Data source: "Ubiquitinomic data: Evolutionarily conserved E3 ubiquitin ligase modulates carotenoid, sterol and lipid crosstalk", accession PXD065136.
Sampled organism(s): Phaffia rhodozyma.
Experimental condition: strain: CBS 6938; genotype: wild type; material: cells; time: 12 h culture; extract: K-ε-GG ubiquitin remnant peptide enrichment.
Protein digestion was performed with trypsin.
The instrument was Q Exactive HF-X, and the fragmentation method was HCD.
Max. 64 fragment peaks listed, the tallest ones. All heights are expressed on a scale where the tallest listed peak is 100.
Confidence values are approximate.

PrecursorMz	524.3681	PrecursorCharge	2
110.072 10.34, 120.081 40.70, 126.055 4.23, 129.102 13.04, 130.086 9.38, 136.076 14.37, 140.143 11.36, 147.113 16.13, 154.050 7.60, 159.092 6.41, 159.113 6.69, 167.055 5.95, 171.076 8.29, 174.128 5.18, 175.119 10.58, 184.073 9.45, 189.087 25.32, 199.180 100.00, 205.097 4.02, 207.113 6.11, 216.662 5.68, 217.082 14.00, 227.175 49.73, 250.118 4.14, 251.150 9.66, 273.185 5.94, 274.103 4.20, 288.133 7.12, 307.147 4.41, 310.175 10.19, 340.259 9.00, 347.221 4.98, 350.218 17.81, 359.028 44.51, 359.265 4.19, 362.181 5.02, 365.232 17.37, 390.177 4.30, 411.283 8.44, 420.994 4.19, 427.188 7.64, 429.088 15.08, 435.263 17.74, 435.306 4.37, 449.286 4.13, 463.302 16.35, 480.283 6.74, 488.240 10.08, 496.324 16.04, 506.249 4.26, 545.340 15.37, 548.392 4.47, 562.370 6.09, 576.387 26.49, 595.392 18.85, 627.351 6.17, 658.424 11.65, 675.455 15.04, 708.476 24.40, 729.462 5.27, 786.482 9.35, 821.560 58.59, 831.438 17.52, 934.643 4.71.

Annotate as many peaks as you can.
147.11 [y1], 359.27 [y3], 496.32 [y4], 595.39 [y5], 708.48 [y6], 821.56 [y7], 411.28 [y7(2+)], 934.64 [y8], 227.18 [b2], 340.26 [b3], 129.10 [y1-18], 130.09 [y1-17], 199.18 [a2], 350.22 [internal-LVH], 449.29 [internal-VHLV], 463.30 [internal-LLVH], 110.07 [immonium H]

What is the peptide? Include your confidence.
LILLVHLVK (prob. 99%)

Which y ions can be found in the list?
y1, y3, y4, y5, y6, y7 and y8.

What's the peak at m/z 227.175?
Peak m/z 227.175 -> b2: the first 2 residues (LI), charge 1+.

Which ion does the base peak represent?
That peak, m/z 199.180, is a2: the first 2 residues (LI), charge 1+, minus CO.

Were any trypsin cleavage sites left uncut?
No missed sites.